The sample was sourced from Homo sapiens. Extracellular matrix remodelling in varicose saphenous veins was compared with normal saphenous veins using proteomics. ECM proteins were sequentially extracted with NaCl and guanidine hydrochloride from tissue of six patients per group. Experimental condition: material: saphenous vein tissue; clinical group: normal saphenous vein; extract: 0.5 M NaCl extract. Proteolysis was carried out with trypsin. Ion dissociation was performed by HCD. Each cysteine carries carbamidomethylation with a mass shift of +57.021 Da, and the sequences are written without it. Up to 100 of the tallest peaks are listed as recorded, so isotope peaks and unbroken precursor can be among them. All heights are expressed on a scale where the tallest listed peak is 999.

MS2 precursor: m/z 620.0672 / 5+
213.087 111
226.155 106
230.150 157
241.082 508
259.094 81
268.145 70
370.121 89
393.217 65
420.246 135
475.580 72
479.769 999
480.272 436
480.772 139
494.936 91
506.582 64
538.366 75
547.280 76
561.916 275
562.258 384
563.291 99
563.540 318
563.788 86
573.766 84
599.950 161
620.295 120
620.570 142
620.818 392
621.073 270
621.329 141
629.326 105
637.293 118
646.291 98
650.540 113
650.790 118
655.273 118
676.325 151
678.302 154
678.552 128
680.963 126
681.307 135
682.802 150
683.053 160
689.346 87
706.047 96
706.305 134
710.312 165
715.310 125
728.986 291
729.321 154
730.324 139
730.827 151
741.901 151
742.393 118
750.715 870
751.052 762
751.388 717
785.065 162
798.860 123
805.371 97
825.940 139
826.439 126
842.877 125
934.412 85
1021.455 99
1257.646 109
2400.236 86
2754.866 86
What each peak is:
547.280  y4
676.325  y5 +E
805.371  y6 +E
934.412  y7 +E
798.860  y12^2+
561.916  y13^3+ +S
680.963  y16^3+ +DEI
728.986  y18^3+ +GS
241.082  b2 +(pyro)-QE
370.121  b3 +E
655.273  b5 +ER
213.087  a2
729.321  y18^3+ M+1
What it could be: {"(pyro)-QEEEREQGSDEISHHEKMEEEDKER": "probable, 90%"}
Theoretical neutral mass: 3095.3010 Da
Mass error: -0.5 ppm
Bond coverage: 11 of 24
Observed mass: 3095.300 Da
Residues the ladder does not order: Q1-E2, E4-R5, E6-Q7, G8-S9, D10-I12, H14-M18, D22-R25